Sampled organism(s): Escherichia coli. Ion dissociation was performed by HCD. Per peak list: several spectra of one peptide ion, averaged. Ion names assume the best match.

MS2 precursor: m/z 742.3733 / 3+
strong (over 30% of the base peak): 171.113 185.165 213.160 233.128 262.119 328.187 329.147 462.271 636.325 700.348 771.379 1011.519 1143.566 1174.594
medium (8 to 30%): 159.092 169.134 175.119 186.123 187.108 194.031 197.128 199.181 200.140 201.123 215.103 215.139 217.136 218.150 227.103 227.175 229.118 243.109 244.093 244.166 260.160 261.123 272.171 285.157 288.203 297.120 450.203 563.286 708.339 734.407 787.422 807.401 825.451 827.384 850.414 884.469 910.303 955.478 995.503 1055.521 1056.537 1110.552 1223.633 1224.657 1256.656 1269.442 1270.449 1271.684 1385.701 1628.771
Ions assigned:
* 171.113 = b2+
* 200.140 = y2-H2O+
* 201.123 = y2-NH3+
* 218.150 = y2+
* 243.109 = int(GNA)
* 285.157 = int(LGN)
* 450.203 = y4+
* 563.286 = y5+
* 700.348 = y6+
* 771.379 = y7+
* 850.414 = y15++
* 884.469 = y8+
* 995.503 = y9-NH3+
* 1143.566 = y10+
* 1256.656 = y11+
* 1385.701 = y12+
* 1628.771 = y14+
Best candidate: AVLGNAANEEIMQLAHLECAK
Conf.: secure
Chemical formula: C94H157N27O31S2; Share of listed intensity explained: 23%; Cleavages seen: 12 of 20; Protein: Putative cation/proton antiporter YbaL (ybaL, P39830); Residues: 463-483; Residues whose order the peaks leave open: A1-V2, L3-A6, N8-E9, M12-Q13, E18-C19, A20-K21